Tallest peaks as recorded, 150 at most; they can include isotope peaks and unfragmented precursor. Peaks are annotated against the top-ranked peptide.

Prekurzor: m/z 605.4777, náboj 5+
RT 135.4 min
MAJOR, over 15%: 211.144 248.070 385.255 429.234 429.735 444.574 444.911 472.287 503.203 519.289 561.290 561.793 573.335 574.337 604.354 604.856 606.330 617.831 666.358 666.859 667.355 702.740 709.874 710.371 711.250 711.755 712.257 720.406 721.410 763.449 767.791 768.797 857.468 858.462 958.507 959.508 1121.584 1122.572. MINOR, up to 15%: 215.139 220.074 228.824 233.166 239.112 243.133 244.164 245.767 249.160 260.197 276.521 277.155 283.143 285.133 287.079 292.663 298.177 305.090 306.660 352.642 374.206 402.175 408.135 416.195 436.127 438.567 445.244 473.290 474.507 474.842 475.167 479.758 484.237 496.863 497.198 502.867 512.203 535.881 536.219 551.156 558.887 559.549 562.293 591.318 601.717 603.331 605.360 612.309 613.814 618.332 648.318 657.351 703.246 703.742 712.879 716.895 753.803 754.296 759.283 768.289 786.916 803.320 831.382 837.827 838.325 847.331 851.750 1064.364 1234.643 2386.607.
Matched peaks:
mz,ion
211.144,PI internal
220.074,a2+
239.112,TH internal
248.070,b2+
249.160,IY-CO internal
277.155,IY internal
285.133,FH internal
287.079,b3-H2O+
298.177,SPI internal
305.090,b3+
374.206,PIY internal
385.255,y3+
402.175,YTH internal
408.135,a4+
429.234,y7++
429.735,y7++ iso1
436.127,b4+
444.574,y11+++
444.911,y11+++ iso1
445.244,y11+++ iso2
472.287,y4+
473.290,y4+ iso1
474.507,b12+++
474.842,b12+++ iso1
479.758,y8++
512.203,b13+++
535.881,b14+++
536.219,b14+++ iso1
551.156,b5+
561.290,y9++
561.793,y9++ iso1
562.293,y9++ iso2
573.335,y5+
574.337,y5+ iso1
612.309,PIYTH internal
617.831,y10++
618.332,y10++ iso1
657.351,y11-H2O++
666.358,y11++
666.859,y11++ iso1
667.355,y11++ iso2
702.740,b12-NH3++
703.246,b12-NH3++ iso1
703.742,b12-NH3++ iso2
709.874,y12++
710.371,y12++ iso1
711.250,b12++
711.755,b12++ iso1
712.257,b12++ iso2
720.406,y6+
721.410,y6+ iso1
759.283,b13-NH3++
767.791,b13++
768.289,b13++ iso1
768.797,b13++ iso2
803.320,b14++
837.827,b15-H2O++
838.325,b15-NH3++
857.468,y7+
958.507,y8+
959.508,y8+ iso1
1064.364,b9+
1121.584,y9+
1122.572,y19++
1234.643,y10+
Top candidate: C(cam)SGMDNDFHHYGLASPIYTHFTSPIR
Confidence in the match: 99%
PTMs: carbamidomethylation on C1 | Calculated monoisotopic mass: 3022.3490 Da | Mass error: +1.0 ppm | Share of listed intensity explained: 76% | Source protein: Exosome complex exonuclease RRP44 (DIS3, Q9Y2L1) | Location: 755-780 | Neutral mass: 3022.352 Da | Order not fixed by the main ion series: C1-S2, N6-D7, F8-H9, H10-G12, P24-R26

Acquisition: The sample analysed here came from Homo sapiens. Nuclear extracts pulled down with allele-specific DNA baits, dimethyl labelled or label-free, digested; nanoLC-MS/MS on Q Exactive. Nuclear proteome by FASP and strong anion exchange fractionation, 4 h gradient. Sample details: strain: LoVo. Tandem mass spectra were obtained by HCD.